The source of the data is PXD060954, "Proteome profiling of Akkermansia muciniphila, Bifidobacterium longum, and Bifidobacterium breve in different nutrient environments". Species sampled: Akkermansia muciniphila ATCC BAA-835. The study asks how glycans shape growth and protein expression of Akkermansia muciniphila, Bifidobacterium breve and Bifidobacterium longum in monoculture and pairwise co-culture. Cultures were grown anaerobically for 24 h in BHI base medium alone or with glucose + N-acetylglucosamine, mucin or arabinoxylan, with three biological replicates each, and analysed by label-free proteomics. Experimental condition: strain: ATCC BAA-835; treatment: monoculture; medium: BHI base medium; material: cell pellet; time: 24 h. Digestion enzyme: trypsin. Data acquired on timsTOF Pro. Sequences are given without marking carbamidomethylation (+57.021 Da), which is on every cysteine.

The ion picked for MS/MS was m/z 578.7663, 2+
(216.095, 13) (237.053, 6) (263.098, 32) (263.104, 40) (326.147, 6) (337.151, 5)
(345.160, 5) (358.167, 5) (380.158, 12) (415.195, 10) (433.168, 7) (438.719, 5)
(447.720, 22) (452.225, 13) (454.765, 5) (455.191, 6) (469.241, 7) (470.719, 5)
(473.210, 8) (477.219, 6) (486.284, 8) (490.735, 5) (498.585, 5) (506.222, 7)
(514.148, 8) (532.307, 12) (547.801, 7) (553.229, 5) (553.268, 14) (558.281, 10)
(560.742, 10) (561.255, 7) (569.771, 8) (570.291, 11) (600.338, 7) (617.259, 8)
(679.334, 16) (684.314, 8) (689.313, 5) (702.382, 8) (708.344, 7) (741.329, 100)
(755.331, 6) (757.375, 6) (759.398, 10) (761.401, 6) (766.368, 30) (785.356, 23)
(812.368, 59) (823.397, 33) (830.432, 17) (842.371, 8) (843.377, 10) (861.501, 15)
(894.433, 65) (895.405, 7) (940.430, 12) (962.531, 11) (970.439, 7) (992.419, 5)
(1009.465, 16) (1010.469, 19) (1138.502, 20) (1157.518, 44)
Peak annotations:
y5: 532.307
y6: 679.334
y7: 766.368
y8: 823.397
y9: 894.433
y9²⁺: 447.720
y10: 1009.465
b2: 263.104
y8-CH4SO: 759.398
y9-CH4SO: 830.432
y9-H2O²⁺: 438.719
b10-H2O: 992.419
prec-H2O²⁺: 569.771
y10+i: 1010.469
Peptide: FDAGSM[+15.9949]TGQVK
Reliability: 99%
Formula: C48H77N13O18S | Calculated mass: 1155.5230 Da | Precursor error: -4.3 ppm | Share of listed intensity explained: 32% | Backbone bonds with an ion: 6 of 10 | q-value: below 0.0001 | Organism: Akkermansia muciniphila | Neutral mass: 1155.518 Da